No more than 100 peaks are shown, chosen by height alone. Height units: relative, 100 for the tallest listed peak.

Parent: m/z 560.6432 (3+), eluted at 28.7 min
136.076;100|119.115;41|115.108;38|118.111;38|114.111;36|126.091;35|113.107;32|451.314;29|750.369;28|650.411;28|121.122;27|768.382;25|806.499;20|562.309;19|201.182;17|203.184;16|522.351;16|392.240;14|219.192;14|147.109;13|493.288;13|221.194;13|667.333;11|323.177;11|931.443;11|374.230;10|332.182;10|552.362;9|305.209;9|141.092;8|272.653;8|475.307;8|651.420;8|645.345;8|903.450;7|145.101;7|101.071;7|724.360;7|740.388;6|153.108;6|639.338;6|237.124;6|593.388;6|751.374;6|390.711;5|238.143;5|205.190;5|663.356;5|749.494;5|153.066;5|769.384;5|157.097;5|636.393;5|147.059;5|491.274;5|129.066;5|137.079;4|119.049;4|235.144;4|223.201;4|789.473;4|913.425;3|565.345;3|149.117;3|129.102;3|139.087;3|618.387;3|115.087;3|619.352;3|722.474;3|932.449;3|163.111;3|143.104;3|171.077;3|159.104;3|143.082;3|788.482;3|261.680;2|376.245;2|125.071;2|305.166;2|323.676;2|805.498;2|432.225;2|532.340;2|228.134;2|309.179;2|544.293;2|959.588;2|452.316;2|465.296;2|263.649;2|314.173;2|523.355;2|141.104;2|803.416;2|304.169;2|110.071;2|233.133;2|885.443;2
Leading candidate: (itraq8)-STC(pam)TYVGAAK(itraq8)
Assignment confidence: 90%
Molecular formula: C59[13C]14H122N18[15N]2O22S | Precursor error: -5.7 ppm | Backbone bonds with an ion: 9 of 9 | Neutral mass: 1678.908 Da | Order not shown by the fragments: none
Assignments: 101.07 (int(GA-28)), 113.11 (tag reporter), 114.11 (tag reporter), 115.09 (int(AA-28)), 115.11 (tag reporter), 118.11 (tag reporter), 119.12 (tag reporter), 121.12 (tag reporter), 129.07 (int(GA)), 129.10 (int(VG-28)), 136.08 (Y immonium), 137.08 (Y immonium isotope), 143.08 (int(AA)), 157.10 (int(VG)), 228.13 (int(VGA)), 261.68 (y2^2+), 305.21 (whole tag), 392.24 (b1), 451.31 (y1), 452.32 (y1 isotope), 465.30 (a2), 493.29 (b2), 522.35 (y2), 523.36 (y2 isotope), 593.39 (y3), 639.34 (a3), 650.41 (y4), 667.33 (b3), 740.39 (a4), 750.37 (b4-18), 751.37 (b4-18 isotope), 768.38 (b4), 769.38 (b4 isotope), 903.45 (a5), 913.43 (b5-18), 931.44 (b5), 932.45 (b5 isotope)

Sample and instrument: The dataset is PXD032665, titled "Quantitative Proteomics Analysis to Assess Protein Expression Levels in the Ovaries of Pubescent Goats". The specimen is from Capra hircus. Sample conditions: strain: Anhui white goat; material: ovary; itraq mix: prepubertal and pubertal ovaries. Digestion of the proteins employed trypsin. These spectra were measured on Q Exactive HF.